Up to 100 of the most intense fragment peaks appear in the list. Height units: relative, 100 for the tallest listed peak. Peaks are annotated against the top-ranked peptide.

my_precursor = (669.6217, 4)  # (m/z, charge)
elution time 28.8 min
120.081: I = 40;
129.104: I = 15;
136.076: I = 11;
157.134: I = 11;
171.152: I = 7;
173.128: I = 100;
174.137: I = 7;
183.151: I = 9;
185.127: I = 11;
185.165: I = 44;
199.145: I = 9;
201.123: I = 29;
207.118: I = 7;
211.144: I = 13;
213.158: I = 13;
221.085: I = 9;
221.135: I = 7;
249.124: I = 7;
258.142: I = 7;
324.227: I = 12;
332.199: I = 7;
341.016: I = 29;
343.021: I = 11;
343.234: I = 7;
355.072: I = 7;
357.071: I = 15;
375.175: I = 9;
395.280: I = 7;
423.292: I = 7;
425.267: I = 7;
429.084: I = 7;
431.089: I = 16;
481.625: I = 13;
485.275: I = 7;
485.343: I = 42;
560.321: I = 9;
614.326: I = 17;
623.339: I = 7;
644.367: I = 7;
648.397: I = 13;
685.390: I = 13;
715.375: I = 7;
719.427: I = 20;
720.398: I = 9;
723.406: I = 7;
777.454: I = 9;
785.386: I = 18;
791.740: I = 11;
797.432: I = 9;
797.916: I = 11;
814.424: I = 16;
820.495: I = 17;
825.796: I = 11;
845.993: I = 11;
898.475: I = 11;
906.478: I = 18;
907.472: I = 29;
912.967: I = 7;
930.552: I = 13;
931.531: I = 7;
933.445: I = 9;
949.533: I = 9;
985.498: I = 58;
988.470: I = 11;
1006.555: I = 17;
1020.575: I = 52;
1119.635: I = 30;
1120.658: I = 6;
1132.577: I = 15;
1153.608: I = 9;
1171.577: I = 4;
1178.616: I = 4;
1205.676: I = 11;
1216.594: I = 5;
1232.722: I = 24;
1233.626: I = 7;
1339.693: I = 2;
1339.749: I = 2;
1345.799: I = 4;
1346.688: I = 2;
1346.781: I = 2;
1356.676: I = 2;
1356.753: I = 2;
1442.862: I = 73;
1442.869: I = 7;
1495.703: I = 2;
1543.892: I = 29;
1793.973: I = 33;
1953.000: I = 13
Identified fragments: a2 173.128 | y13 1442.862 | b10 985.498 | y9 1020.575 | int. LV-CO 185.165 | y4 485.343 | immonium F 120.081 | y10 1119.635 | y14 1543.892 | b2 201.123 | y11 1232.722 | y7 820.495 | b8 814.424 | b11 1132.577 | int. PI 211.144 | int. LV 213.158 | y13^3 481.625 | y5 648.397 | b7 685.390 | int. PIL 324.227 | immonium Y 136.076 | y23^3 825.796 | y15^2 845.993 | y8 949.533 | y10^2 560.321 | int. FT 249.124 | b3 258.142 | y17^2 931.531 | b12 1233.626 | b12-NH3 1216.594 | y12 1345.799
Best match: SIGIKDAEGNFTPILVAETAYPIKK
Confidence in the match: 99%
Calculated mass: 2674.4582 Da
Precursor error: -0.2 ppm
Cleavages seen: 15 of 24
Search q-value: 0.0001
Measured neutral mass: 2674.458 Da
Stretches of unproven order: S1-I2, I4-A7, G9-N10, T19-A20, P22-K25

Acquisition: Sample details: organism: Schwanniomyces etchellsii; strain: CECT 11406; material: yeast cells. The protease here was trypsin. Note that the instrument was TripleTOF 6600+.